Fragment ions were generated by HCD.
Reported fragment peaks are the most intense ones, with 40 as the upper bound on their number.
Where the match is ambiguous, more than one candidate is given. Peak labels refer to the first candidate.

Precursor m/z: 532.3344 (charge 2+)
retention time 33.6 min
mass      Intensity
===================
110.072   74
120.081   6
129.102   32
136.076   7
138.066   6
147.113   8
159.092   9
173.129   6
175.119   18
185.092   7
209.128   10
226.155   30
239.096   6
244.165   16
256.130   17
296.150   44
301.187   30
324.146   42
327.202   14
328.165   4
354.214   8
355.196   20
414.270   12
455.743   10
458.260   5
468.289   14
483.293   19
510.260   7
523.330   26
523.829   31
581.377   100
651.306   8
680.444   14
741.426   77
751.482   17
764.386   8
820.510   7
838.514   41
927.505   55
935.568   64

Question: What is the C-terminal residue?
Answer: R (arginine).

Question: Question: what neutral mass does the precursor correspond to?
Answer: From (m/z − 1.00728) × 2 we get 1062.654 Da.

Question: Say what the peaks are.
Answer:
mz,ion
581.377,y5
935.568,y9
838.514,y8
523.829,p-18(2+) 13C
226.155,b2
523.330,p-18(2+)
355.196,internal-PSAV
483.293,b5
175.119,y1
256.130,internal-PSA
751.482,y7
468.289,y9(2+)
680.444,y6
209.128,b2-17
354.214,y3-17
820.510,y8-18
185.092,internal-PS

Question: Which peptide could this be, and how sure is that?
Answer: {"KPSAVPLPVR": "confident, 99%"}

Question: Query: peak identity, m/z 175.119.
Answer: At m/z 175.119: y1, corresponding to the last residue (R), charge 1+.